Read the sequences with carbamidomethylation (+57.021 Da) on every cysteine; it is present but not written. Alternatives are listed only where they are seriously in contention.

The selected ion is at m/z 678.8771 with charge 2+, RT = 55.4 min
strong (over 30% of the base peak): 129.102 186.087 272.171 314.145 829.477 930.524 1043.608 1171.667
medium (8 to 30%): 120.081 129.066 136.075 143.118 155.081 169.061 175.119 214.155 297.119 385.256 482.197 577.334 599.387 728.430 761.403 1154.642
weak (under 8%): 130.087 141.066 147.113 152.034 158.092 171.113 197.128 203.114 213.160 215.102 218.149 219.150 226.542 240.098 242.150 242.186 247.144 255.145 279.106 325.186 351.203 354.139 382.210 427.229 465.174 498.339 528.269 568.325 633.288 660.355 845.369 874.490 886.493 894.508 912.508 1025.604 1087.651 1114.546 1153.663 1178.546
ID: GQQLTTETILPR
Confidence: firm
Modified residues: none
Chemical formula: C58H101N17O20
Theoretical neutral mass: 1355.7409 Da
Mass error: -0.9 ppm
Matched intensity: 67%
Cleavages seen: 10 of 11
Protein's organism: Fervidobacterium pennivorans
Measured neutral mass: 1355.740 Da
Order taken from the database: G1-Q2
Fragment annotation: 930.524 y8, 1043.608 y9, 829.477 y7, 186.087 b2, 314.145 b3, 272.171 y2, 1171.667 y10, 599.387 y5, 169.061 b2-NH3, 385.256 y3, 728.430 y6, 297.119 b3-NH3, 175.119 y1, 577.334 y10-H2O++, 1154.642 y10-NH3, 214.155 int. QL-CO, 242.150 int. QL, 498.339 y4, 427.229 b4, 255.145 y2-NH3, 1025.604 y9-H2O, 1153.663 y10-H2O, 912.508 y8-H2O, 158.092 a2

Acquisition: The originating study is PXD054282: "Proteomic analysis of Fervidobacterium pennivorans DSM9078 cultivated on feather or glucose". The sample material stems from Fervidobacterium pennivorans DSM 9078. The proteins were cleaved with trypsin. Spectra were acquired on Orbitrap Exploris 480.